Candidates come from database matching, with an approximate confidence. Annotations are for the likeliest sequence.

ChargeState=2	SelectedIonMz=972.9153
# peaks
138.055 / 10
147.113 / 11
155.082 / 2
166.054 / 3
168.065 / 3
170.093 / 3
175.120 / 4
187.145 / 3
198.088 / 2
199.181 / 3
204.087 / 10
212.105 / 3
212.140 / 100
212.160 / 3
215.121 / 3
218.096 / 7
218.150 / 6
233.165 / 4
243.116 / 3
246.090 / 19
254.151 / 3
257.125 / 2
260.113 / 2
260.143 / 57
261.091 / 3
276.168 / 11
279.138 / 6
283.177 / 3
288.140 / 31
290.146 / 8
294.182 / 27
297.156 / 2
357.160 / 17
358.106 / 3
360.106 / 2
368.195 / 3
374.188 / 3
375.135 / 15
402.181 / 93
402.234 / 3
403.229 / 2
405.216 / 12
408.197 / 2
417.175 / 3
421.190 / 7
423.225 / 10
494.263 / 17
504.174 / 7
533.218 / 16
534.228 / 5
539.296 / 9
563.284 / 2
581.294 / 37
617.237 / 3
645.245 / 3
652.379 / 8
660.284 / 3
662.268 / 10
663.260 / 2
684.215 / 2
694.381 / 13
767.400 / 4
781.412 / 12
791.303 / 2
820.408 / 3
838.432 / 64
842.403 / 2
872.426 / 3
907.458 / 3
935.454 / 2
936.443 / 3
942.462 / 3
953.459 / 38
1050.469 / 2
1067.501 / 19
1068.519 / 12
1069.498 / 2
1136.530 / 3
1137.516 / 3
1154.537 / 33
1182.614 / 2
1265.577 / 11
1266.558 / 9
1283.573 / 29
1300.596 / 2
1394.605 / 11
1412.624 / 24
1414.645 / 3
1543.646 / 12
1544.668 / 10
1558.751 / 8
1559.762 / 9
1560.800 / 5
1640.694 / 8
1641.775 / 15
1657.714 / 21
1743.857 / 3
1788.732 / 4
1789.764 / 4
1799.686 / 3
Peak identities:
y1	147.113
y2	294.182
y3	423.225
y4	494.263
y5	581.294
y6	694.381
y7	781.412
y8	838.432
y2-H2O	276.168
y3-H2O	405.216
y5-H2O	563.284
y9-NH3	935.454
y11-NH3	1136.530
y12-NH3	1265.577
y13-NH3	1394.605
b5-H2O	645.245
y9-NH3 M+1	936.443
y11-NH3 M+1	1137.516
Suggested sequence: (+42.01)-VMNM(+15.99)EESNNGSLSAEFK
ID confidence: fairly confident
Competing matches: (+42.01)-VM(+15.99)NMEESNNGSLSAEFK (doubtful)
These differ only in where the modification sits.
Precursor mass error: -4.1 ppm | Backbone bonds with an ion: 8 of 16 | Protein: Signal transducer and activator of transcription 3 (STAT3, P40763) | Location: 393-409 | Precursor neutral mass: 1943.816 Da | Order not fixed by the main ion series: V1-N9

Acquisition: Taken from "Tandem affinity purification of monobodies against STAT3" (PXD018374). Taxon: Homo sapiens. Analysis was carried out on Q Exactive.